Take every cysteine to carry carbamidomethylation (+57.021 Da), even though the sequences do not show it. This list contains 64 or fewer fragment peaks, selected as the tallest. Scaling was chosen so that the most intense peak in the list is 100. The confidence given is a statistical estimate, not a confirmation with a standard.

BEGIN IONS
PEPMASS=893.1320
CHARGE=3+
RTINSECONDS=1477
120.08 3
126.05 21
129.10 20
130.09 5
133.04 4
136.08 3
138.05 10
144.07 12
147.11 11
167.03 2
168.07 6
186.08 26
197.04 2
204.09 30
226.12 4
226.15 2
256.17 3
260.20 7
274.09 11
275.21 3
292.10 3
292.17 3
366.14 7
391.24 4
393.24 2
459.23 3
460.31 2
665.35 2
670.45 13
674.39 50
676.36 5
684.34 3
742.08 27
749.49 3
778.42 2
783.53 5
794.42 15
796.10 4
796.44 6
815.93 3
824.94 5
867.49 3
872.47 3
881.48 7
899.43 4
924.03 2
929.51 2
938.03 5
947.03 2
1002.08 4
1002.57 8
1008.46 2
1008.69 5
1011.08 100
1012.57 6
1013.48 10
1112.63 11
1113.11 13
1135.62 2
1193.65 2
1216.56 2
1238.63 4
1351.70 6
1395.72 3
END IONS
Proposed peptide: SSRQPQSQNPKLPLSILK + O-linked sugar of composition HexNAc1Hex1NeuAc1 (+656.228 Da) (site open), probability 90%
Neutral mass: 2676.374 Da
Peaks accounted for:
ion	m/z
y1-H2O	129.10
y1-NH3	130.09
HexNAc fragment oxonium	138.05
HexNAc fragment oxonium	144.07
y1	147.11
HexNAc-2H2O oxonium	168.07
HexNAc-H2O oxonium	186.08
HexNAc oxonium	204.09
QP internal	226.12
PK internal	226.15
y2	260.20
NeuAc-H2O oxonium	274.09
NeuAc oxonium	292.10
HexHexNAc oxonium	366.14
b4	459.23
y4	460.31
y6	670.45
Y0^3	674.39
b12^2	676.36
b6	684.34
Y1^3	742.08
y7	783.53
b15-H2O^2	815.93
b15^2	824.94
b16-H2O^2	872.47
b16^2	881.48
b8	899.43
b17-NH3^2	929.51
b17^2	938.03
y9	1008.69
Y0^2	1011.08
b9	1013.48
Y1^2	1112.63
b11	1238.63
b12	1351.70

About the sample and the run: The sample was digested using trypsin. Instrument used: Orbitrap Exploris 480.